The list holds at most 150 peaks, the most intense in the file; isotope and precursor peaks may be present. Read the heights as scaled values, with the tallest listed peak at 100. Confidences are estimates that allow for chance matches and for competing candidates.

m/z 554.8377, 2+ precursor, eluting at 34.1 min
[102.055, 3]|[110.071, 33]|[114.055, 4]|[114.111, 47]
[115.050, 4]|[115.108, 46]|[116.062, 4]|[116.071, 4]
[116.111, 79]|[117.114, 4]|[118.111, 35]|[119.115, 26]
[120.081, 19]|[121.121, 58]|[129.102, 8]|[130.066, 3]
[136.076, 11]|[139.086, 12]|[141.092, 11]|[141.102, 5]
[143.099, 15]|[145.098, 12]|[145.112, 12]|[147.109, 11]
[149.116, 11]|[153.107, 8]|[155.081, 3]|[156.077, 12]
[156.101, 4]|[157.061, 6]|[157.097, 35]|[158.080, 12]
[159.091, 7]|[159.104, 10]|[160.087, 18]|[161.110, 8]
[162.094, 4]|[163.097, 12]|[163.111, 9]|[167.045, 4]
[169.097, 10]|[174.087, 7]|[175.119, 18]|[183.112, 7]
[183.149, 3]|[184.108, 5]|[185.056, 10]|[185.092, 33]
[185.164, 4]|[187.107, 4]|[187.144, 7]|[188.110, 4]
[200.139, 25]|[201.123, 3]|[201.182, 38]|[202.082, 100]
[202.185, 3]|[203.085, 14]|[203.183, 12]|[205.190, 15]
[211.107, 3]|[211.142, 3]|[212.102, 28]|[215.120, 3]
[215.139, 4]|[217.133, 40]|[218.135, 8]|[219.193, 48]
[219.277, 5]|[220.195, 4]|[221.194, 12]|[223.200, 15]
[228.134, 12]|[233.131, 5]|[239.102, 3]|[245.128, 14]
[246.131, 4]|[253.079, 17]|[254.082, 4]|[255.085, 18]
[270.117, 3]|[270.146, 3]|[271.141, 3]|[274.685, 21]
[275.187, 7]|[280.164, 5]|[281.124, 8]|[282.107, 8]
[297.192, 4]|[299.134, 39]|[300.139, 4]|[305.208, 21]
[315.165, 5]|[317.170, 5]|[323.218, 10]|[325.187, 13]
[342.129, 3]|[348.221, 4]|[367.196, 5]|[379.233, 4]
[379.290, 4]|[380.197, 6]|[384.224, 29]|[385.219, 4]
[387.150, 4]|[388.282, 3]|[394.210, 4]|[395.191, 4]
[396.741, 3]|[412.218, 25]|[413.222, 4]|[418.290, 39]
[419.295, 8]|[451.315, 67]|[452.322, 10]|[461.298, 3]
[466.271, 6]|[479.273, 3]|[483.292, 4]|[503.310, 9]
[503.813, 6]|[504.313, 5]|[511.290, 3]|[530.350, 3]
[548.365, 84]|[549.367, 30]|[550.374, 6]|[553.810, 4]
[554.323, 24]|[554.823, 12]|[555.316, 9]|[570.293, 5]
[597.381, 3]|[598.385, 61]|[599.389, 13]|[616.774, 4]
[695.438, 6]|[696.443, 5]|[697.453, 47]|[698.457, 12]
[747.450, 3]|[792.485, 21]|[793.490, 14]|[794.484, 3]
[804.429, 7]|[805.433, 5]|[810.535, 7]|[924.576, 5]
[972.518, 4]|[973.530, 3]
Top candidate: SPNIVFK(itraq8)
Estimated confidence: confident
Alternative assignments: none close
Theoretical neutral mass: 1107.6595 Da; Share of listed intensity explained: 36%; Bond coverage: 5 of 6; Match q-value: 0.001; Organism: Penaeus vannamei; Measured neutral mass: 1107.661 Da; Order taken from the database: S1-P2
Fragment assignments: 114.11 -> reporter; 115.11 -> reporter; 116.11 -> reporter; 117.11 -> reporter; 118.11 -> reporter; 119.12 -> reporter; 121.12 -> reporter; 157.10 -> a2; 185.09 -> b2; 271.14 -> a3; 281.12 -> b3-H2O; 282.11 -> b3-NH3; 299.13 -> b3; 300.14 -> b3 13C; 325.19 -> internal PNI; 384.22 -> a4; 394.21 -> b4-H2O; 395.19 -> b4-NH3; 412.22 -> b4; 413.22 -> b4 13C; 451.32 -> y1; 452.32 -> y1 13C; 483.29 -> a5; 511.29 -> b5; 598.39 -> y2; 599.39 -> y2 13C; 697.45 -> y3; 698.46 -> y3 13C; 810.54 -> y4; 924.58 -> y5

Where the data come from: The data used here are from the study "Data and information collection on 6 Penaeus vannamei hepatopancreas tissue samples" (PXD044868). Source species: Penaeus vannamei. The digestion used trypsin. For these measurements the instrument was Q Exactive HF.